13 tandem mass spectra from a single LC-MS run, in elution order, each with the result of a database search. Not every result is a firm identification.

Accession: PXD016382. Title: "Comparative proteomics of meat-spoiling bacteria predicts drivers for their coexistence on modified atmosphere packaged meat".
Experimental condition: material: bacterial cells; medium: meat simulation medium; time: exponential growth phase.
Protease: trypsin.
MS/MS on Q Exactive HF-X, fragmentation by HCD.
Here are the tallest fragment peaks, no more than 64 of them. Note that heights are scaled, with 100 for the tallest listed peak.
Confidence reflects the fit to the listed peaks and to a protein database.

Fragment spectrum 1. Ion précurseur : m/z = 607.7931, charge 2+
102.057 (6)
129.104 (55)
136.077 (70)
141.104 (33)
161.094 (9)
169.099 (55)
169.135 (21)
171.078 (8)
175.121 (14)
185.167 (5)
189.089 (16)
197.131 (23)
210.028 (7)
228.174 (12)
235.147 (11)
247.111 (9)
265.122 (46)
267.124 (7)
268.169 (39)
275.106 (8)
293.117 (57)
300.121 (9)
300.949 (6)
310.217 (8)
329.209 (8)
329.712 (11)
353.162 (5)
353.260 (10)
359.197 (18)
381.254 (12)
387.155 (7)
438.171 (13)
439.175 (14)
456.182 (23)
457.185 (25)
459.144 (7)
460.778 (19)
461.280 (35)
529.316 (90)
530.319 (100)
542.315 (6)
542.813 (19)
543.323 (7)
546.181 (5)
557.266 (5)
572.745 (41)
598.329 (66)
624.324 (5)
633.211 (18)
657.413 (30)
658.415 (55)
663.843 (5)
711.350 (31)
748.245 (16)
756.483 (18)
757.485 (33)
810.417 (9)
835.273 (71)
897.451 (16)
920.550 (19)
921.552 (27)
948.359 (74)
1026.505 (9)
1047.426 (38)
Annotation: 102.057 -> imm(E), 129.104 -> y1-H2O, 161.094 -> a2, 171.078 -> b2-H2O, 189.089 -> b2, 300.121 -> b3-H2O, 359.197 -> y3, 387.155 -> b4-H2O, 557.266 -> y11 2+, 624.324 -> y6, 711.350 -> y7, 810.417 -> y8, 897.451 -> y9, 1026.505 -> y10
First choice: TSESVSAGHPDK
Confidence: probable
Lower-ranked matches: none
Molecular formula: C49H79N15O21
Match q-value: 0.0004

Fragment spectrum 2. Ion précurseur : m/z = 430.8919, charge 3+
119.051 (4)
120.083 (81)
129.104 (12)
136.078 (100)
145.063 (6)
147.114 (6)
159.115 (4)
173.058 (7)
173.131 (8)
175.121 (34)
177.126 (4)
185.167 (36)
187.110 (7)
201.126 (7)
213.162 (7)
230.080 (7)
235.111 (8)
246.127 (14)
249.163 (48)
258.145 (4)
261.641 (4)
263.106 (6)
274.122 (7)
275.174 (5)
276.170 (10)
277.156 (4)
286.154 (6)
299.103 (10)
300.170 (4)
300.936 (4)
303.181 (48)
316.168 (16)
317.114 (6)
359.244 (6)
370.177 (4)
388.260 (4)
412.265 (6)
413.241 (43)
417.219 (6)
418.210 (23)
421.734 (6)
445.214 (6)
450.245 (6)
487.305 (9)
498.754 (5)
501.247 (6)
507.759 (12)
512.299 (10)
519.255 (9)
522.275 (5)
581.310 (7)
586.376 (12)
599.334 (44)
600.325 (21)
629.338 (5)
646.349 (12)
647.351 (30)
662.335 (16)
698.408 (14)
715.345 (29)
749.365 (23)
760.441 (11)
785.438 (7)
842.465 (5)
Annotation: 136.078 -> imm(Y), 175.121 -> y1, 230.080 -> int(N[+0.9840]GG), 249.163 -> a2, 276.170 -> y2, 277.156 -> b2, 300.170 -> y5 2+, 317.114 -> int(N[+0.9840]GGS), 421.734 -> y8 2+, 450.245 -> y9 2+, 498.754 -> y10-H2O 2+, 507.759 -> y10 2+, 512.299 -> y4, 599.334 -> y5, 698.408 -> y6, 785.438 -> y7, 842.465 -> y8
First choice: YLN[+0.9840]GGSVSVHTR
Confidence: confident
Lower-ranked matches: none
Molecular formula: C55H87N17O19
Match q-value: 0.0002

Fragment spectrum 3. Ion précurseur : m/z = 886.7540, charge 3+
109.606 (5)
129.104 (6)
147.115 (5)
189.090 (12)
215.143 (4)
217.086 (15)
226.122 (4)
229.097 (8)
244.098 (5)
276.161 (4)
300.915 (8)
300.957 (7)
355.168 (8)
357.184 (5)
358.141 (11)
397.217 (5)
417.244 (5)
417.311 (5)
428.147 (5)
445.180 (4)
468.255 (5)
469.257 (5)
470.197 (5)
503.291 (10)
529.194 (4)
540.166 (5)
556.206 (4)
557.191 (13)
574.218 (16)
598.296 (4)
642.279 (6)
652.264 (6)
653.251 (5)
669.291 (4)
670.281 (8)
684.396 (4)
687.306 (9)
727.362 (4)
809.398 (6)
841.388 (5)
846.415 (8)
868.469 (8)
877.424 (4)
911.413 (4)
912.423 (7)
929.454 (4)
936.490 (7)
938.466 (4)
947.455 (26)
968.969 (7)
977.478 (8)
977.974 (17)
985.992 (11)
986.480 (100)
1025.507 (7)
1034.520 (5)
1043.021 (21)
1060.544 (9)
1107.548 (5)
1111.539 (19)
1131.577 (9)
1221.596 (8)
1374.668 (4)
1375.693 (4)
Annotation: 129.104 -> y1-H2O, 147.115 -> y1, 189.090 -> a2, 215.143 -> int(IT), 217.086 -> b2, 226.122 -> int(PQ), 229.097 -> int(NN), 244.098 -> int(EN), 276.161 -> y2, 355.168 -> int(PQE), 357.184 -> int(NEL), 358.141 -> int(ENN), 428.147 -> b4-NH3, 445.180 -> b4, 468.255 -> int(ELPQ), 470.197 -> int(PQEN[+0.9840]), 503.291 -> y4, 556.206 -> b5-H2O, 557.191 -> b5-NH3, 574.218 -> b5, 598.296 -> int(PQEN[+0.9840]K), 669.291 -> b6-H2O, 670.281 -> b6-NH3, 687.306 -> b6, 809.398 -> y14 2+, 846.415 -> y7, 912.423 -> b8, 929.454 -> y8-H2O, 947.455 -> y8, 977.478 -> y17-H2O 2+, 977.974 -> y17-NH3 2+, 986.480 -> y17 2+, 1034.520 -> y18-NH3 2+, 1043.021 -> y18 2+, 1060.544 -> y9, 1107.548 -> y19 2+, 1131.577 -> y10, 1221.596 -> y21 2+, 1374.668 -> y12
First choice: SENNELPQEN[+0.9840]KNEAITNNDNIEK
Confidence: probable
Lower-ranked matches: SENNELPQENKN[+0.9840]EAITNNDNIEK (unlikely)
The peaks do not settle the modification site.
Molecular formula: C107H172N32O47
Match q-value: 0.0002

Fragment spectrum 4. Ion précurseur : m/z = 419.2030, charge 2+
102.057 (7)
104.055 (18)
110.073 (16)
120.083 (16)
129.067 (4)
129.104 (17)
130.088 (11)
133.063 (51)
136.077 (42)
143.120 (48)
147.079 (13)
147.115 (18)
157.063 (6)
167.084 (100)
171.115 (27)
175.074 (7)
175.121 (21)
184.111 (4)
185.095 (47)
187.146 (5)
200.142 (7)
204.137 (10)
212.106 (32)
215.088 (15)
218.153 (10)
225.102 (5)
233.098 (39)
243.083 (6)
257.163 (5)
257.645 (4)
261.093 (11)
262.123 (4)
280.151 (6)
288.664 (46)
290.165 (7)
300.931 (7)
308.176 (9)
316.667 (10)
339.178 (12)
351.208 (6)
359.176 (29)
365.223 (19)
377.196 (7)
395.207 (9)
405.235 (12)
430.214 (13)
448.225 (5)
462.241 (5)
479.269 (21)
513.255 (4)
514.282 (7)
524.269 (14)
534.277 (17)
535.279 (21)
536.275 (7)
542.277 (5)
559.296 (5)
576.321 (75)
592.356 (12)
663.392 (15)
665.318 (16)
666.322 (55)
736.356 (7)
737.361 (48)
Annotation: 110.073 -> imm(H), 120.083 -> imm(F), 133.063 -> y1, 136.077 -> imm(Y), 143.120 -> a2, 171.115 -> b2, 290.165 -> b3-H2O, 308.176 -> b3, 377.196 -> b4-H2O, 395.207 -> b4, 514.282 -> a5, 524.269 -> b5-H2O, 542.277 -> b5
First choice: GIHSFYN
Confidence: likely
Lower-ranked matches: none

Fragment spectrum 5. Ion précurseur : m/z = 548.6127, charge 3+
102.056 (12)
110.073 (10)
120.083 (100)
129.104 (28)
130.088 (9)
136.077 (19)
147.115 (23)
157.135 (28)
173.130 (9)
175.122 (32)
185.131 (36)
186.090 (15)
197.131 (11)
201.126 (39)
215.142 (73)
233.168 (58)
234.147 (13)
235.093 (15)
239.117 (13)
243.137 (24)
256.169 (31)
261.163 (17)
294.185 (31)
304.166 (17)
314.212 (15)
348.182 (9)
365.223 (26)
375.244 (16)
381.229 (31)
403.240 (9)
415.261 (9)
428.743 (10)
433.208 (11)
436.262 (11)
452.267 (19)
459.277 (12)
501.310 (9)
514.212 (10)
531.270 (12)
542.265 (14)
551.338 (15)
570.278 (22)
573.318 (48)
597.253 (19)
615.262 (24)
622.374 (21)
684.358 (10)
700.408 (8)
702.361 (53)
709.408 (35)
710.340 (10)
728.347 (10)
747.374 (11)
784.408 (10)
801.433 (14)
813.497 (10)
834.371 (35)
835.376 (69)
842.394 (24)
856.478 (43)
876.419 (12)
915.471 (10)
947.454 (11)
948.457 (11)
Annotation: 102.056 -> imm(E), 110.073 -> imm(H), 175.122 -> y1, 239.117 -> b2, 459.277 -> y4, 514.212 -> b5, 573.318 -> y5, 597.253 -> b6-H2O, 615.262 -> b6, 684.358 -> y6-H2O, 702.361 -> y6, 710.340 -> b7-H2O, 728.347 -> b7, 784.408 -> y7-NH3, 801.433 -> y7, 842.394 -> b8, 915.471 -> y8
First choice: THSGMTLNVENGNIR via the M+1 peak
Confidence: confident
Lower-ranked matches: none
Molecular formula: C66H111N23O24S
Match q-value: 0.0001

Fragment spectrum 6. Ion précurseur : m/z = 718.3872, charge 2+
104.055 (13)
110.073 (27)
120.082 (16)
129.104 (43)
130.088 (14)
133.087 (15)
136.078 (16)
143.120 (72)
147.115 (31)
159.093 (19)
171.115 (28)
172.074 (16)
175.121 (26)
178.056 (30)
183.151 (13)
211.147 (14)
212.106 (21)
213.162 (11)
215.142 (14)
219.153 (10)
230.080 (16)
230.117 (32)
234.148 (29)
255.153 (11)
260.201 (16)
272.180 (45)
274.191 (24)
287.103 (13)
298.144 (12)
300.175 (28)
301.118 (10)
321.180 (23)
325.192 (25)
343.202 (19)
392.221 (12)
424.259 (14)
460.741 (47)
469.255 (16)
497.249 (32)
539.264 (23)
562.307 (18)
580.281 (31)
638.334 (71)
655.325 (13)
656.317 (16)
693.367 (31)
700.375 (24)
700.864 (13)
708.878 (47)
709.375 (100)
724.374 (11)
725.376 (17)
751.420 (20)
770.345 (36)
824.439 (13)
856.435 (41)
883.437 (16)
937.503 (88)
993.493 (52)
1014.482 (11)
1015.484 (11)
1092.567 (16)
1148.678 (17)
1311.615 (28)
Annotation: 104.055 -> imm(M), 110.073 -> imm(H), 129.104 -> y1-H2O, 130.088 -> y1-NH3, 136.078 -> imm(Y), 143.120 -> int(LG-CO), 147.115 -> y1, 171.115 -> int(LG), 212.106 -> b2-H2O, 213.162 -> int(LV), 215.142 -> int(TL), 230.117 -> b2, 234.148 -> y2, 321.180 -> y3, 325.192 -> b3-H2O, 343.202 -> b3, 392.221 -> y4, 424.259 -> b4-H2O, 497.249 -> y9 2+, 562.307 -> b5-NH3, 580.281 -> y6, 693.367 -> y7, 708.878 -> precursor-H2O 2+, 709.375 -> precursor-NH3 2+, 725.376 -> b6-NH3, 856.435 -> y8, 993.493 -> y9, 1092.567 -> y10
First choice: QTLVHYLGMASSK via the M+1 peak
Confidence: confident
Lower-ranked matches: none
Molecular formula: C63H103N17O19S
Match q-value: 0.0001

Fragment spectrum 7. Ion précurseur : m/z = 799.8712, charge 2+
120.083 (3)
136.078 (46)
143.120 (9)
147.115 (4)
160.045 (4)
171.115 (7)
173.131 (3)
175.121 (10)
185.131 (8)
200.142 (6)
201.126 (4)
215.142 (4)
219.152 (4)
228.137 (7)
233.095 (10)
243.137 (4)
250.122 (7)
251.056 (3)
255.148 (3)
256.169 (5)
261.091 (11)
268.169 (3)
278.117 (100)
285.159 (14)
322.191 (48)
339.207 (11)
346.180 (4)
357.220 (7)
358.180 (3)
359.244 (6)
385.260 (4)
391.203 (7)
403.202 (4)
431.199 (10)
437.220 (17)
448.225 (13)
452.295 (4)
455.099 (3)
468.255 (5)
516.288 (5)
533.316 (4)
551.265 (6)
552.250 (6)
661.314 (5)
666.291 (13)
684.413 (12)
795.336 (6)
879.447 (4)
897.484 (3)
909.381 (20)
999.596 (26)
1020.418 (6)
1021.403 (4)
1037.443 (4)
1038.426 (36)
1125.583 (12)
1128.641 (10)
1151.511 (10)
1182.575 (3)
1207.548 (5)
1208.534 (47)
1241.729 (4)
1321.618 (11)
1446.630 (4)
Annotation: 120.083 -> imm(F), 136.078 -> imm(Y), 143.120 -> int(IG-CO), 171.115 -> int(IG), 175.121 -> y1, 200.142 -> int(NI-CO), 215.142 -> int(IE-CO), 228.137 -> int(NI), 243.137 -> int(IE), 250.122 -> a2, 261.091 -> b2-NH3, 278.117 -> b2, 285.159 -> int(NIG), 322.191 -> y2, 391.203 -> b3, 431.199 -> b4-NH3, 437.220 -> y3, 448.225 -> b4, 552.250 -> y4, 661.314 -> y11 2+, 666.291 -> y5, 795.336 -> y6, 909.381 -> y7, 1020.418 -> y8-H2O, 1021.403 -> y8-NH3, 1038.426 -> y8, 1151.511 -> y9, 1208.534 -> y10, 1321.618 -> y11
First choice: YNIGIENENN[+0.9840]DFR
Confidence: likely
Lower-ranked matches: YNIGIENEN[+0.9840]NDFR (unlikely)
The peaks do not settle the modification site.

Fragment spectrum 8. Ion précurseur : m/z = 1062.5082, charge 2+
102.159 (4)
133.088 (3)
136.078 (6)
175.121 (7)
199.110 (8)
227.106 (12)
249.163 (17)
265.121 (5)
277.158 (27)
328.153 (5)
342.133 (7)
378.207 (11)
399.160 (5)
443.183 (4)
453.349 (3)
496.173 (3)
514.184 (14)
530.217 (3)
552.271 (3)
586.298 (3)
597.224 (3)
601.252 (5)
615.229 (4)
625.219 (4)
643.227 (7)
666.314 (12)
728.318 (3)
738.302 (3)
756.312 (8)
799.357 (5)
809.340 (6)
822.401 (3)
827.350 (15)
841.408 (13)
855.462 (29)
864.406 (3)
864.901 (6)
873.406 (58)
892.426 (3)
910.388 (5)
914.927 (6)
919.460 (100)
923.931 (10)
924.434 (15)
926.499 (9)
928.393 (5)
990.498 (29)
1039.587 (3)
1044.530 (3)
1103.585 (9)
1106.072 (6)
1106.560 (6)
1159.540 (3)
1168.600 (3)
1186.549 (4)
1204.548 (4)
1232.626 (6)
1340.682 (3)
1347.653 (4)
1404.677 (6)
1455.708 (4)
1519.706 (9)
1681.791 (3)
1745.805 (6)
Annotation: 136.078 -> imm(Y), 175.121 -> y1, 199.110 -> int(TP), 227.106 -> int(PE), 249.163 -> a2, 265.121 -> int(YT), 277.158 -> b2, 328.153 -> int(TPE), 342.133 -> int(PEN[+0.9840]), 378.207 -> b3, 443.183 -> int(TPEN[+0.9840]), 514.184 -> int(PEN[+0.9840]GD), 552.271 -> y4, 586.298 -> b5-H2O, 643.227 -> int(PEN[+0.9840]GDE), 666.314 -> y5, 822.401 -> y7, 841.408 -> y16-CH4SO 2+, 855.462 -> y8-CH4SO, 864.406 -> y16-H2O 2+, 864.901 -> y16-NH3 2+, 873.406 -> y16 2+, 914.927 -> y17-H2O 2+, 919.460 -> y8, 923.931 -> y17 2+, 924.434 -> y17 2+ isotope, 926.499 -> y9-CH4SO, 990.498 -> y9, 1039.587 -> y10-CH4SO, 1103.585 -> y10, 1186.549 -> b11-H2O, 1204.548 -> b11, 1232.626 -> y11, 1340.682 -> y13-CH4SO, 1347.653 -> y12, 1404.677 -> y13, 1455.708 -> y14-CH4SO, 1519.706 -> y14, 1745.805 -> y16
First choice: IYTPEN[+0.9840]GDELAPGVNMM[+15.9949]VR via the M+1 peak
Confidence: probable
Lower-ranked matches: none
Molecular formula: C90H143N23O32S2

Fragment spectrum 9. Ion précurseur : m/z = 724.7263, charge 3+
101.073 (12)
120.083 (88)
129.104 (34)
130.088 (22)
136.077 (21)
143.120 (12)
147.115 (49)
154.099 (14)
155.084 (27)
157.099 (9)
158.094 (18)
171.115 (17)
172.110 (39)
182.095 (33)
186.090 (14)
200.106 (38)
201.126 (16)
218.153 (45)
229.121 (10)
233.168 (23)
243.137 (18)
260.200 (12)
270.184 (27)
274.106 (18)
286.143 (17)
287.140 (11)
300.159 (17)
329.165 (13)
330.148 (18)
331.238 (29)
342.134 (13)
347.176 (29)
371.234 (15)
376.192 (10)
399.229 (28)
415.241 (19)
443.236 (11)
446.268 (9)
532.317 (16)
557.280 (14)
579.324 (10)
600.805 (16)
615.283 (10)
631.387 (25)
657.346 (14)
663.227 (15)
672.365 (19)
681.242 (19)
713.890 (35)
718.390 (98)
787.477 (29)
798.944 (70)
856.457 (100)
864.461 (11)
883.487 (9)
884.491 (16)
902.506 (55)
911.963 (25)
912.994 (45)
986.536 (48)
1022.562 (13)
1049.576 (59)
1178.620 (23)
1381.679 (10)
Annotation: 101.073 -> a1, 120.083 -> imm(F), 129.104 -> y1-H2O, 130.088 -> y1-NH3, 143.120 -> int(GI-CO), 147.115 -> y1, 171.115 -> int(GI), 172.110 -> a2, 182.095 -> b2-H2O, 200.106 -> b2, 201.126 -> y2-NH3, 218.153 -> y2, 229.121 -> int(ID), 286.143 -> int(IDG), 300.159 -> int(DIA), 329.165 -> b3-H2O, 330.148 -> b3-NH3, 331.238 -> y3, 342.134 -> int(PED), 347.176 -> b3, 376.192 -> int(FID), 399.229 -> int(IDGI), 443.236 -> b4-NH3, 446.268 -> y4, 557.280 -> b5-H2O, 600.805 -> y11 2+, 615.283 -> b6-NH3, 657.346 -> y12 2+, 672.365 -> y6, 713.890 -> y13 2+, 718.390 -> precursor-H2O 3+, 798.944 -> y15 2+, 856.457 -> y16 2+, 911.963 -> b17-H2O 2+, 912.994 -> y17 2+, 986.536 -> y18 2+
First choice: QAFIDGILLGRGEEPEDIAK via the M+1 peak
Confidence: confident
Lower-ranked matches: none
Molecular formula: C96H155N25O32
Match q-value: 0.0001

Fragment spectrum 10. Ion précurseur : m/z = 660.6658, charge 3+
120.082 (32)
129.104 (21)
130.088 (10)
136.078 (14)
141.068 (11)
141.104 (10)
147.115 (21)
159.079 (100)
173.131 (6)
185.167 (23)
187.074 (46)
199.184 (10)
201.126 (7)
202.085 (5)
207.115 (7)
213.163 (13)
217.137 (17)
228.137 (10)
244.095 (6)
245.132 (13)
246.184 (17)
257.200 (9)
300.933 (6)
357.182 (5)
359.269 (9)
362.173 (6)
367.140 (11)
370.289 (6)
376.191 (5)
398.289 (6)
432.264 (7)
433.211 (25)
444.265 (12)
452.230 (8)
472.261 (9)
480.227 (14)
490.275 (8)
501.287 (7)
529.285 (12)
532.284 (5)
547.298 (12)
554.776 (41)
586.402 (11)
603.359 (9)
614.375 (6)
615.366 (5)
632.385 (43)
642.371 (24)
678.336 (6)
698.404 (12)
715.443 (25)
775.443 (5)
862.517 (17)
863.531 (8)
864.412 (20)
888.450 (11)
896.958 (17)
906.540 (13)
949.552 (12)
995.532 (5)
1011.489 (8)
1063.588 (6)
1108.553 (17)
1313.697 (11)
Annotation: 120.082 -> imm(F), 129.104 -> y1-H2O, 130.088 -> y1-NH3, 136.078 -> imm(Y), 147.115 -> y1, 159.079 -> a2, 173.131 -> int(IS-CO), 185.167 -> int(IV-CO), 187.074 -> b2, 201.126 -> int(IS), 202.085 -> int(NS), 213.163 -> int(IV), 228.137 -> int(NL), 244.095 -> b3, 246.184 -> y2, 357.182 -> int(ENL), 359.269 -> y3, 367.140 -> int(GN[+0.9840]GH), 586.402 -> y5, 715.443 -> y6, 862.517 -> y7, 888.450 -> y16-NH3 2+, 896.958 -> y16 2+, 949.552 -> y8, 1063.588 -> y9, 1313.697 -> y11
First choice: DAGN[+0.9840]GHISYNSFENLIVK via the M+1 peak
Confidence: probable
Lower-ranked matches: none
Molecular formula: C87H131N23O30

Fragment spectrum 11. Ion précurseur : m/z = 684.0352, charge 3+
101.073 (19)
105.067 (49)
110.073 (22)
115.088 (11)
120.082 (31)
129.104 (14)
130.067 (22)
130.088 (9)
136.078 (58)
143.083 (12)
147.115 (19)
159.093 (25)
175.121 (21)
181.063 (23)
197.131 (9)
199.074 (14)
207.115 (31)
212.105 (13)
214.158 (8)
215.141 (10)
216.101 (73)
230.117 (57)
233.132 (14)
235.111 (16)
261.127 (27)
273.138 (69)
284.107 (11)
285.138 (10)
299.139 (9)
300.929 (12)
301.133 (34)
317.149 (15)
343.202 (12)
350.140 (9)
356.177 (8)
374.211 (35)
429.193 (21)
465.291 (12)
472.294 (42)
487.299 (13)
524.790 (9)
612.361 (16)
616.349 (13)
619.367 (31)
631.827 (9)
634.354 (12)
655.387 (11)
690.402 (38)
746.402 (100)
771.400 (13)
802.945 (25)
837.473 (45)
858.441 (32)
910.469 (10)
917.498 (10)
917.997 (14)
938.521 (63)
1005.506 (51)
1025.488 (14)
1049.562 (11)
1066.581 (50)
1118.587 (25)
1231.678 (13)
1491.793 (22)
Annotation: 101.073 -> imm(Q), 110.073 -> imm(H), 120.082 -> imm(F), 136.078 -> imm(Y), 175.121 -> y1, 199.074 -> b2-NH3, 216.101 -> b2, 299.139 -> b3-H2O, 317.149 -> b3, 343.202 -> int(TQL), 374.211 -> int(LPY), 487.299 -> int(LPYL), 746.402 -> y12 2+, 771.400 -> y6, 802.945 -> y13 2+, 858.441 -> y7, 917.498 -> y15 2+, 917.997 -> y15 2+ isotope, 1005.506 -> y8, 1118.587 -> y9, 1231.678 -> y10, 1491.793 -> y12
First choice: SQTQLPYLIFSHQSLMR via the M+1 peak
Confidence: confident
Lower-ranked matches: none
Molecular formula: C92H145N25O26S
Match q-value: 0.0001

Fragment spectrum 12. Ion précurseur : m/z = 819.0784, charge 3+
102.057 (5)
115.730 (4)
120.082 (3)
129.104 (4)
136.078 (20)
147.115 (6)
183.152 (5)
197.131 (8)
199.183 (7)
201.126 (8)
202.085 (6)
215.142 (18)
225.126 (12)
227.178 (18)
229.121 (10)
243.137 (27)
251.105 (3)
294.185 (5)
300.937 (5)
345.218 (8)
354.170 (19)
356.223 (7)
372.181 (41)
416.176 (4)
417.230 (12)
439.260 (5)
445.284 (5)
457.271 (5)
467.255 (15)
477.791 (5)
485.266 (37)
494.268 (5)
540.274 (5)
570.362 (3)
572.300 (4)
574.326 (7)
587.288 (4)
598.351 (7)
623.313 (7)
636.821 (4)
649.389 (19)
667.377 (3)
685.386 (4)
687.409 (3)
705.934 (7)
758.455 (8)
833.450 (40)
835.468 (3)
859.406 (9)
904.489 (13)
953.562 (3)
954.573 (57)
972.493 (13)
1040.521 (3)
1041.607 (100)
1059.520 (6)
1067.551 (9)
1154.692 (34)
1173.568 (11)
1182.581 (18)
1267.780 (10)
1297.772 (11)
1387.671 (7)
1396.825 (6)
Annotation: 102.057 -> imm(E), 120.082 -> imm(F), 129.104 -> y1-H2O, 136.078 -> imm(Y), 147.115 -> y1, 201.126 -> a2, 229.121 -> b2, 294.185 -> y2, 417.230 -> y7 2+, 494.268 -> y4, 540.274 -> int(PIEAE), 587.288 -> b10 2+, 623.313 -> y5, 636.821 -> b11 2+, 833.450 -> y7, 859.406 -> b7, 904.489 -> y8, 972.493 -> b8, 1059.520 -> b9, 1067.551 -> y9, 1173.568 -> b10, 1182.581 -> y10, 1387.671 -> b12
First choice: VEDMRDILSNVDYAPIEAEFK via the M+1 peak
Confidence: confident
Lower-ranked matches: none
Molecular formula: C108H168N26O37S
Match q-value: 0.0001

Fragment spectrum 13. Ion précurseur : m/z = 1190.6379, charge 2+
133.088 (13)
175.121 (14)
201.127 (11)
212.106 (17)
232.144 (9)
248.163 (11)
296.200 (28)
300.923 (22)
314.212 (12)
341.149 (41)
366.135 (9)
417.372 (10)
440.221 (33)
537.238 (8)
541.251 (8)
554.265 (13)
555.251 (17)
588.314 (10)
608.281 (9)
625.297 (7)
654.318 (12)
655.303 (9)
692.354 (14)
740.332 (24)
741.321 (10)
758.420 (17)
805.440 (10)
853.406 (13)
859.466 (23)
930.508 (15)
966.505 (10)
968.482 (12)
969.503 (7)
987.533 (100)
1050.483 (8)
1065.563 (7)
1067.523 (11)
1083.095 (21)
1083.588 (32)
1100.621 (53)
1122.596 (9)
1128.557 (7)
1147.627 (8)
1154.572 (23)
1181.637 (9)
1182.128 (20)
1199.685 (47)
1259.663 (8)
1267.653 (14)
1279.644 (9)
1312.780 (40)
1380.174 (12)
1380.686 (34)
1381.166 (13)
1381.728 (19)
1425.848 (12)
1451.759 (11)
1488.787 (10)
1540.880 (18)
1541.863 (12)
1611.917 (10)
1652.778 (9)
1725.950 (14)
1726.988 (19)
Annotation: 175.121 -> y1, 212.106 -> int(PN), 341.149 -> int(PNE), 537.238 -> b5-H2O, 554.265 -> int(PNEVN), 555.251 -> b5, 588.314 -> y5, 625.297 -> int(PNEVNA), 654.318 -> b6, 758.420 -> y7, 859.466 -> y8, 930.508 -> y9, 969.503 -> y10-H2O, 987.533 -> y10, 1050.483 -> b10-NH3, 1067.523 -> b10, 1083.095 -> y21 2+, 1083.588 -> y11-NH3, 1100.621 -> y11, 1181.637 -> precursor-NH3 2+, 1199.685 -> y12, 1279.644 -> b12, 1312.780 -> y13, 1425.848 -> y14, 1540.880 -> y15, 1611.917 -> y16, 1725.950 -> y17
First choice: DVPNEVNADIIVIGATGLNAVER via the M+1 peak
Confidence: probable
Lower-ranked matches: none
Molecular formula: C102H171N29O36